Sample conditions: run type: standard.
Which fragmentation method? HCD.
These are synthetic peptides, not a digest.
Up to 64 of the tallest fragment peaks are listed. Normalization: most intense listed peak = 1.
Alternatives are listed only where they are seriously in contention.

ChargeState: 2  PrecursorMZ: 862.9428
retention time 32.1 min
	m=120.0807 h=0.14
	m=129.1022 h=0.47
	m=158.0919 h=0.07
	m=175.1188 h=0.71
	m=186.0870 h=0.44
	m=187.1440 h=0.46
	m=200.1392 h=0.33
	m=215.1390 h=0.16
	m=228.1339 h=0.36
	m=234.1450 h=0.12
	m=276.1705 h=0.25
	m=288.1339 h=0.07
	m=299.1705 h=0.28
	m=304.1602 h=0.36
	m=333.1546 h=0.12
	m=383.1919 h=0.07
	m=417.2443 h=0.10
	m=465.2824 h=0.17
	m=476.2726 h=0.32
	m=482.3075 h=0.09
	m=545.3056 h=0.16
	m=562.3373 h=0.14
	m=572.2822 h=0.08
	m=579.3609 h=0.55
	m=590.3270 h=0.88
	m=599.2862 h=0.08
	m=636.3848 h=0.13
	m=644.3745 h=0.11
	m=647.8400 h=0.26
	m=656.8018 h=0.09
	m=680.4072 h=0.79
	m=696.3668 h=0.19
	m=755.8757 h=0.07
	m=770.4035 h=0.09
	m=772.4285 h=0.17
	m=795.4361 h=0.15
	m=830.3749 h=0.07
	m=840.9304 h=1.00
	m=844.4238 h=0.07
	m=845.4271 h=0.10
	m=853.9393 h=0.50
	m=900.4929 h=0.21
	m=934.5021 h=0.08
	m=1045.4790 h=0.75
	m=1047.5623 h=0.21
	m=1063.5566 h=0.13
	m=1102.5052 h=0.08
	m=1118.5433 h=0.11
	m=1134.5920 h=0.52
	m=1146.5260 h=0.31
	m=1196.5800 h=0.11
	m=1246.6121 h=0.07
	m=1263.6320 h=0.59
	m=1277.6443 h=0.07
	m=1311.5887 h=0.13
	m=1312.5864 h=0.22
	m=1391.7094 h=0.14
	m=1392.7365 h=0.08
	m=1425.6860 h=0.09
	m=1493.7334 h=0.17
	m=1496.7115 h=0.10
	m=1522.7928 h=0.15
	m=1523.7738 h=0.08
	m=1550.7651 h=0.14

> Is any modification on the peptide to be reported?
No, there is none to report.

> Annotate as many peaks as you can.
175.12: y1; 482.31: y4; 579.36: y5; 680.41: y6; 795.44: y7; 476.27: y8^2; 590.33: y10^2; 647.84: y11^2; 755.88: y13^2; 215.14: b2; 1045.48: b9; 1146.53: b10; 1550.77: b14; 158.09: y1-NH3; 465.28: y4-NH3; 562.34: y5-NH3; 934.50: y8-NH3; 1063.56: y9-NH3; 1277.64: y11-NH3; 1493.73: y13-NH3; 187.14: a2; 853.94: p-H2O^2

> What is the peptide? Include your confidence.
1) TISEDVERDTPPPLR (very high, 99%)